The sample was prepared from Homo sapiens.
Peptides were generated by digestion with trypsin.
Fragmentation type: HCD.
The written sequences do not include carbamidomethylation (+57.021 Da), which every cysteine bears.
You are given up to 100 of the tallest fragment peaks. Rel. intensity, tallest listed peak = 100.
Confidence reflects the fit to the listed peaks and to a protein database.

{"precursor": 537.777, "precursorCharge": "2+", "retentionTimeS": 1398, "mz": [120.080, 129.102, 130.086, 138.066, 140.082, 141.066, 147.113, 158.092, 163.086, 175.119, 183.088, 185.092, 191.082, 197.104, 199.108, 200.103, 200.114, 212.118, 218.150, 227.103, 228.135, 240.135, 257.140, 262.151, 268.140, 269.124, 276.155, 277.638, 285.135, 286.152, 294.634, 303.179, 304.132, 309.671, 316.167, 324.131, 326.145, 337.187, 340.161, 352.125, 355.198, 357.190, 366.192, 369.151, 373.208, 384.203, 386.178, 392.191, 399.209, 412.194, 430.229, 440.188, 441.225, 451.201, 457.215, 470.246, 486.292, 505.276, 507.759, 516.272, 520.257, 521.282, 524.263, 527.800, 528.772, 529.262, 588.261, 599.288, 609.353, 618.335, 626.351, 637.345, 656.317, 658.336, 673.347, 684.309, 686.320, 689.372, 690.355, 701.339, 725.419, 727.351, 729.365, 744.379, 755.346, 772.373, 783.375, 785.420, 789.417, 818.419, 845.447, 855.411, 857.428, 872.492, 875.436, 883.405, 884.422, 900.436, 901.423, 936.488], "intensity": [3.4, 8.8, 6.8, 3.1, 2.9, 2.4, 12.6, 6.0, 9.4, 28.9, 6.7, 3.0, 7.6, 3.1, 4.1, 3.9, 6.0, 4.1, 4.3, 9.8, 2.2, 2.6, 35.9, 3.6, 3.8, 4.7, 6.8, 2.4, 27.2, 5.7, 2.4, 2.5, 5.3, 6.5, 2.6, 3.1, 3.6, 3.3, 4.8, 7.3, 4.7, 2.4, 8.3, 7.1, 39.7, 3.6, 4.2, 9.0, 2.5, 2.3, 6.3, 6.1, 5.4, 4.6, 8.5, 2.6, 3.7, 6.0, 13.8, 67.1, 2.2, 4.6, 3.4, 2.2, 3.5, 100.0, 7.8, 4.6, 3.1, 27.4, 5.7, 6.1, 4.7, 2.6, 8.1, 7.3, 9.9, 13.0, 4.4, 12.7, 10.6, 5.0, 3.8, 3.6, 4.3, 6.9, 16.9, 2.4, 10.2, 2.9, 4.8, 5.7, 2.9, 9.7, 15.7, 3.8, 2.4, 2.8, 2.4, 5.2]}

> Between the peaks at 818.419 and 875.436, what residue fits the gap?
The residue mass of glycine (G) is 57.021, which matches the gap of 57.017.

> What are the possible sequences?
(+43.01)-RGEAPFAQR
Assignment confidence: confident
Other contenders: none in contention

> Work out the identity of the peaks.
y1 175.119; y2 303.179; y4 521.282; y5 618.335; y5++ 309.671; y6 689.372; y7 818.419; y8 875.436; b1 200.114; b3 386.178; b4 457.215; b5++ 277.638; b6 701.339; b7 772.373; b8 900.436; y1-NH3 158.092; y2-NH3 286.152; y3-NH3 357.190; y8-H2O 857.428; b3-NH3 369.151; b4-NH3 440.188; b5-NH3++ 269.124; b6-NH3 684.309; b7-NH3 755.346; b8-NH3 883.405; a7 744.379; precursor-H2O++ 528.772; precursor-NH3++ 529.262; int. AQ 200.103; int. APF 316.167; immonium F 120.080

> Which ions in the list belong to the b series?
b1, b3, b4, b5, b6, b7 and b8.

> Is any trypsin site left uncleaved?
1: after R1.